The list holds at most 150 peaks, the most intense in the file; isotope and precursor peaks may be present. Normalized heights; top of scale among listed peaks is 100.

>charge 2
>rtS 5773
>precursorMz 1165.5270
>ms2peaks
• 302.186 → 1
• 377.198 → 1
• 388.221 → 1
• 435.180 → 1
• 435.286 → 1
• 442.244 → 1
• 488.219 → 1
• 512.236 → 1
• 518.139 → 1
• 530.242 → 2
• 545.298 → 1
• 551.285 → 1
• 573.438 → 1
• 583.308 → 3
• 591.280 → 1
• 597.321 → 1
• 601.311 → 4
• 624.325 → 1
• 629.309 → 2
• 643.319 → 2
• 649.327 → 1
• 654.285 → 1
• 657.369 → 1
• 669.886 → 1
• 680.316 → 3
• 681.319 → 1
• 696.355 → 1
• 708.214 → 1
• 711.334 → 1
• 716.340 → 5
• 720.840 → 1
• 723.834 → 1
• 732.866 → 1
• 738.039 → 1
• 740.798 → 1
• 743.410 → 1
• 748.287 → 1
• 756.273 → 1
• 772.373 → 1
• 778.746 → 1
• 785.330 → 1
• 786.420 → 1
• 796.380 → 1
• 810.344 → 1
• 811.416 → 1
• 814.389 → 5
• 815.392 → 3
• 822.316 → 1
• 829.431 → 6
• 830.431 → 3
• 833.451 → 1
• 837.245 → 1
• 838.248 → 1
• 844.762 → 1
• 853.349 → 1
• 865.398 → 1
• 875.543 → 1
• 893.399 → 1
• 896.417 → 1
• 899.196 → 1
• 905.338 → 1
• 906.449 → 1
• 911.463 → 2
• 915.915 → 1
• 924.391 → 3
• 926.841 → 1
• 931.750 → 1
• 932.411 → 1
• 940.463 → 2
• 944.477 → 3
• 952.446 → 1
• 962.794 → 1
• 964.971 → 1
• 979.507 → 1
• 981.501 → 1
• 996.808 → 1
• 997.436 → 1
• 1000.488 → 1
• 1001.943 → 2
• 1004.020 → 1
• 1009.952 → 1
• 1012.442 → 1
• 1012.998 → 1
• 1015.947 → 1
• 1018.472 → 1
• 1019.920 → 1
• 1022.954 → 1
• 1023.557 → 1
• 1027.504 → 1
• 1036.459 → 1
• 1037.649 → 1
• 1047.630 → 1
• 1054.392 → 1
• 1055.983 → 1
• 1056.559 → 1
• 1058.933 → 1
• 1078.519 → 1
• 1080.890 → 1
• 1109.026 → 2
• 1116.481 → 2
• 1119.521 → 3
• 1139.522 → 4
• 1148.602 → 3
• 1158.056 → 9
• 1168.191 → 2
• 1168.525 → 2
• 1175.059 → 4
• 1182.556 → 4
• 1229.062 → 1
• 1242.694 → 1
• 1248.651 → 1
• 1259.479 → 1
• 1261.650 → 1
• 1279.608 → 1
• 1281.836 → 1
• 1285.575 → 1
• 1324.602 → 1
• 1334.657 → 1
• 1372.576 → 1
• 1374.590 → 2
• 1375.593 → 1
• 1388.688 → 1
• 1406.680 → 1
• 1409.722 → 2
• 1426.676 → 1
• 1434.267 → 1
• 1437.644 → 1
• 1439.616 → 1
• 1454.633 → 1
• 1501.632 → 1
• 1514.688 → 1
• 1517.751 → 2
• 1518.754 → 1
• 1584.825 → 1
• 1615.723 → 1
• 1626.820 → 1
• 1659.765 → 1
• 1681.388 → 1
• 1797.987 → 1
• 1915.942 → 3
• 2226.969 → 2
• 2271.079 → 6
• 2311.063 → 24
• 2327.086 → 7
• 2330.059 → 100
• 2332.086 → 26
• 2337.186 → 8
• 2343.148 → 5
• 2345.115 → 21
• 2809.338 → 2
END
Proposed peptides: {"SVVDSLDIESM(ox)TIEDEYSGPK": "90%"}
PTMs: oxidation on M11
Chemical formula: C98H156N22O41S
Monoisotopic mass: 2329.0519 Da
Mass error: -5.3 ppm
Matched intensity: 36%
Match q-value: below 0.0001
Protein match: Serine/threonine-protein phosphatase 5 (PPP5C, P53041)
Location: 160-180
Protein's organism: Homo sapiens
Peaks accounted for: [(388.221, "y4"), (551.285, "y5"), (583.308, "b6-H2O"), (601.311, "b6"), (680.316, "y6"), (681.319, "y6+i"), (716.340, "b7"), (811.416, "b8-H2O"), (829.431, "b8"), (830.431, "b8+i"), (924.391, "y8"), (940.463, "b9-H2O"), (1022.954, "y18^2"), (1027.504, "b10-H2O"), (1285.575, "y11"), (1372.576, "y12"), (1388.688, "b13-H2O"), (1406.680, "b13"), (1501.632, "y13"), (2330.059, "prec")]

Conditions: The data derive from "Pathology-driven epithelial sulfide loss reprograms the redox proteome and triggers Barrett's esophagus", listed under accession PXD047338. The sample derives from Homo sapiens. Proteins were digested with trypsin. Instrument of acquisition: timsTOF Pro 2.